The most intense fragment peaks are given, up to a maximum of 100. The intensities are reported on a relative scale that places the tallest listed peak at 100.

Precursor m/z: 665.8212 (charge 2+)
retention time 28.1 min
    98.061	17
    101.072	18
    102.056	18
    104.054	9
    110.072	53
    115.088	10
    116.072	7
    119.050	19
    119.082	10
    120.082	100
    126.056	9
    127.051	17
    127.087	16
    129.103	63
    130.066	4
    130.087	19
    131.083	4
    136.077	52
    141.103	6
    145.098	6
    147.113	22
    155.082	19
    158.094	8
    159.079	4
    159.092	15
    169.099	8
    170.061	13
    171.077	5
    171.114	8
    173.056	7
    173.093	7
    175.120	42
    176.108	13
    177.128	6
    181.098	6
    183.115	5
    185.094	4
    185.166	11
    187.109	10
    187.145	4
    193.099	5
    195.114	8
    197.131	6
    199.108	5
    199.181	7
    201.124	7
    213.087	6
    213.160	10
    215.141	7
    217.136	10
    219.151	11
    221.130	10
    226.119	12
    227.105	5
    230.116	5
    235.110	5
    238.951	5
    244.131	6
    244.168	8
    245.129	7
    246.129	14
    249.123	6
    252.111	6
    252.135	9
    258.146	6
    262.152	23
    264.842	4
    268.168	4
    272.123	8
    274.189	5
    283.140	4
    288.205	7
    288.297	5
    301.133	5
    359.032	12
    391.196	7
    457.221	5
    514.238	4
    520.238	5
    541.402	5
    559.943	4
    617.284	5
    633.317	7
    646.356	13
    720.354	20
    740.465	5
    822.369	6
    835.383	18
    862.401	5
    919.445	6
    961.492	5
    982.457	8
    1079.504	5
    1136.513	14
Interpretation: PPGPFDSLEESR (prob. 99%)
Modifications: none; Calculated monoisotopic mass: 1329.6201 Da; Precursor error: +5.8 ppm; Intensity explained: 26%; Bond coverage: 10 of 11; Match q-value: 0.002; Organism: Mus musculus; Observed mass: 1329.628 Da; Peptide ends: one end was not made by the enzyme; Order not shown by the fragments: none
Fragment ions: imm E 102.06; imm F 120.08; y1-NH3 158.09; y1 175.12; b2 195.11; b3 252.14; y2 262.15; y3 391.20; y4 520.24; y5 633.32; y6 720.35; y7 835.38; y8 982.46; y9 1079.50

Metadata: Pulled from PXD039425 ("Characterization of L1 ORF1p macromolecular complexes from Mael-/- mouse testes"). The sample comes from Mus musculus. The sample: strain: C57BL/6; material: testis extract; genotype: Mael knockout; time: 3 months of age; treatment: anti-ORF1p immunoprecipitation; rnase treatment: none. Proteins were digested with trypsin. Fragment spectra were generated by HCD and measured on Q Exactive.